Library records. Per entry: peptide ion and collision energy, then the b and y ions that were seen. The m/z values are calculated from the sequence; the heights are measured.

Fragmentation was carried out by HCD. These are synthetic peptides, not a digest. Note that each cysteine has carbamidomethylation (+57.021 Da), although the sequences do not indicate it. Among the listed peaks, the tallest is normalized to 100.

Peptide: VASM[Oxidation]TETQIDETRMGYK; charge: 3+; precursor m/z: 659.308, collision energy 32
147.113	35	y1
171.113	100	b2
258.145	28	b3
310.176	5	y2
367.198	11	y3
498.238	5	y4
500.232	5	y8²⁺
620.803	4	y10²⁺
671.327	39	y11²⁺
735.848	20	y12²⁺
755.387	20	y6
786.372	75	y13²⁺
859.890	27	y14²⁺
884.429	23	y7
903.406	61	y15²⁺
938.924	35	y16²⁺
999.456	47	y8
1112.541	22	y9
1240.599	12	y10
1341.647	6	y11

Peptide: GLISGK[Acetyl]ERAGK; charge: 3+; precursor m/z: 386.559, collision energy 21
171.113	11	b2
284.197	3	b3
365.714	2	y6²⁺
371.229	1	b4
394.225	18	y7²⁺
431.272	1	y4
437.741	100	y8²⁺
494.283	100	y9²⁺
560.315	3	y5
787.442	4	y7
874.474	4	y8

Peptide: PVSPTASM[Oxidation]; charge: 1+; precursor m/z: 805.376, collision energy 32
166.053	14	y1
253.085	28	y2
284.160	41	b3
324.122	21	y3
482.261	12	b5
522.223	100	y5
553.298	21	b6
609.255	43	y6
640.330	14	b7

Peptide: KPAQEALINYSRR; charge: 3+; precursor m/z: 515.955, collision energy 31
175.119	4	y1
226.155	3	b2
496.785	5	y8²⁺
561.307	6	y9²⁺
625.330	15	b6
660.855	29	y11²⁺
695.358	2	y5
709.381	100	y12²⁺
738.414	2	b7

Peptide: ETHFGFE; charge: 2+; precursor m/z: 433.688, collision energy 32
148.060	100	y1
295.129	10	y2
368.156	23	b3
369.166	4	y6²⁺
515.225	7	b4
572.246	27	b5
636.278	1	y5
719.315	6	b6
737.325	1	y6

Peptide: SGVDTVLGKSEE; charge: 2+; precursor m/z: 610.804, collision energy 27
145.061	5	b2
148.060	16	y1
244.129	18	b3
277.103	2	y2
359.156	26	b4
364.135	6	y3
429.240	4	b9²⁺
460.204	18	b5
492.230	11	y4
537.277	3	b11²⁺
538.777	1	y10²⁺
549.251	83	y5
559.272	20	b6
662.336	100	y6
672.356	12	b7
729.378	2	b8
761.404	34	y7
857.473	3	b9
862.452	28	y8
944.505	7	b10
977.479	48	y9
1073.547	11	b11
1076.547	2	y10

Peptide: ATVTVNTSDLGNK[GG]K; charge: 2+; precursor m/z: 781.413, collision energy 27
147.113	16	y1
173.092	9	b2
373.208	27	b4
472.277	8	b5
560.315	13	y4
673.399	9	y5
695.370	16	y12²⁺
788.426	14	y6
875.458	24	y7
976.506	34	y8
1090.549	100	y9
1189.617	28	y10
1290.665	26	y11

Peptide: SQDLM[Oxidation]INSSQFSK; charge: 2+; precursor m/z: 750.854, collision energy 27
147.113	10	y1
216.098	62	b2
234.145	26	y2
331.125	81	b3
381.213	27	y3
444.209	24	b4
509.272	10	y4
529.253	8	y9²⁺
585.795	8	y10²⁺
591.244	28	b5
596.304	19	y5
643.308	4	y11²⁺
683.336	38	y6
704.328	13	b6
707.338	5	y12²⁺
797.379	100	y7
818.371	4	b7
905.403	4	b8
910.463	95	y8
1057.498	87	y9
1170.582	35	y10
1267.562	6	b11
1285.609	85	y11

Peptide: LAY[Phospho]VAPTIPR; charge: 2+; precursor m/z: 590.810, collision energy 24
175.119	1	y1
185.128	15	b2
272.172	20	y2
385.256	2	y3
428.158	32	b3
486.303	3	y4
527.227	28	b4
534.268	21	y9²⁺
583.356	100	y5
598.264	42	b5
654.393	42	y6
695.316	1	b6
753.462	22	y7
796.364	1	b7
909.448	5	b8
996.491	32	y8
1067.529	3	y9